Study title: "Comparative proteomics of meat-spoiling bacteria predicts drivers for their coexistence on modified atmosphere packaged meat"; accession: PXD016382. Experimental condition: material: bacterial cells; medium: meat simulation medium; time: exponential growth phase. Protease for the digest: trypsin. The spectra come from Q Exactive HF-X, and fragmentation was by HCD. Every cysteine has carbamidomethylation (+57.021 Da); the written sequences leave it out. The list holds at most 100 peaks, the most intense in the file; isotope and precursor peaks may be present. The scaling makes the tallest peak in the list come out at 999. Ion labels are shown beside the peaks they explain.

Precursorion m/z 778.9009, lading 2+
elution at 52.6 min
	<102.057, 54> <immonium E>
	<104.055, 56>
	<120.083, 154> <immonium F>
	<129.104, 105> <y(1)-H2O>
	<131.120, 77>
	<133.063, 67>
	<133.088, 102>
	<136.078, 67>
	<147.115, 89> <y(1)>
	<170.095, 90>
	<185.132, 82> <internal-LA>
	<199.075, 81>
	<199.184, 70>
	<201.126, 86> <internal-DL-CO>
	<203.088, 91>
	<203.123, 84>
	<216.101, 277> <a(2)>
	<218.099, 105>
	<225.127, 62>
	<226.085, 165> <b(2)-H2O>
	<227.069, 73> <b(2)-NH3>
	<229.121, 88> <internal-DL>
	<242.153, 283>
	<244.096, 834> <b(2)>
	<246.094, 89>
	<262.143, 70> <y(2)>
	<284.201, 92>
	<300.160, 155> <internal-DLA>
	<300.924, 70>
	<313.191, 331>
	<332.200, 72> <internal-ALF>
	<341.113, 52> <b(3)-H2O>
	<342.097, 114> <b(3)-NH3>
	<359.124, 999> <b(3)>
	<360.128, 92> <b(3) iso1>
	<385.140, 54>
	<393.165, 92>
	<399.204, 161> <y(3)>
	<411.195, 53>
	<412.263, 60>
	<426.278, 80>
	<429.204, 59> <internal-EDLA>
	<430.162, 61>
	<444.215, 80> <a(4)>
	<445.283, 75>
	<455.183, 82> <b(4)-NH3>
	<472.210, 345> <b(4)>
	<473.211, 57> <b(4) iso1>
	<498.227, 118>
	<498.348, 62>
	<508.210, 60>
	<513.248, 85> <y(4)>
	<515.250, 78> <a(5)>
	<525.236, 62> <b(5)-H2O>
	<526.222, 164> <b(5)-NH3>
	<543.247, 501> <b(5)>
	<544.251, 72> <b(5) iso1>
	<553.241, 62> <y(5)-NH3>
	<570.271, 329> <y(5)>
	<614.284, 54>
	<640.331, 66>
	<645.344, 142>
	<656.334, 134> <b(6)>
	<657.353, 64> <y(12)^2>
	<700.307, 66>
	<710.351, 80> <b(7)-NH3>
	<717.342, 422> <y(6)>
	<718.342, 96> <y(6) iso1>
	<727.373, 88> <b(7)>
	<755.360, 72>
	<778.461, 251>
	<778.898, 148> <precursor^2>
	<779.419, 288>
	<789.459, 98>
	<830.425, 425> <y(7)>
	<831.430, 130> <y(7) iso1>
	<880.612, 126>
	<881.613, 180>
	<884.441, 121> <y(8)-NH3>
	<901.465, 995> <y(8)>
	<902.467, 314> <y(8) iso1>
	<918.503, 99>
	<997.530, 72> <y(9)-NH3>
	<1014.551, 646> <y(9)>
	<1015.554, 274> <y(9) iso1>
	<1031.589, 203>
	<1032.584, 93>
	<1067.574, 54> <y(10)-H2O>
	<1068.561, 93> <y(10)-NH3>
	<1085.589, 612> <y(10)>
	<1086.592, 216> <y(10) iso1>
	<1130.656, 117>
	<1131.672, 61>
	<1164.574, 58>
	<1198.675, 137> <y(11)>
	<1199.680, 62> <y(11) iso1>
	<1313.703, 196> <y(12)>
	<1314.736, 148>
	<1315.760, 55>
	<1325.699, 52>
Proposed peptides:
1. NEDLAIALFGNHDK [almost certain, 99%]
Molecular formula: C68H105N19O23; Calculated monoisotopic mass: 1555.7631 Da; Error: +15.5 ppm; Share of listed intensity explained: 70%; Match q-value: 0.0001; Species: Carnobacterium divergens; Observed mass: 1555.787 Da; Order not fixed by the main ion series: N1-E2